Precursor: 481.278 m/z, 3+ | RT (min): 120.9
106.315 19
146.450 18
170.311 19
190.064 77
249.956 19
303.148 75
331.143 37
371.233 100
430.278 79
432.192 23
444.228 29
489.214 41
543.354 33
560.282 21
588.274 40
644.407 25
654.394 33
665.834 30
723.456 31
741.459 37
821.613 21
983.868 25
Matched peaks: 430.278 [y4]; 543.354 [y5 +L]; 644.407 [y6 +T]; 741.459 [y7 +P]; 371.233 [y7 2+]; 331.143 [b2 +[Carbamidomethyl]-C[Carbamidomethyl]I]; 432.192 [b3 +T]; 489.214 [b4 +G]; 588.274 [b5 +V]; 723.456 [y7-H2O]; 190.064 [a1]; 303.148 [a2]; 560.282 [a5]
Peptide candidates:
#1 [Carbamidomethyl]-C[Carbamidomethyl]ITGVLPTLAALR (prob. 0.75)
Measured neutral mass: 1440.812 Da

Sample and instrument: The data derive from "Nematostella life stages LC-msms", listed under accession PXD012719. Source organism: Nematostella vectensis. Digest: trypsin. Instrument = Q Exactive; fragmentation = HCD.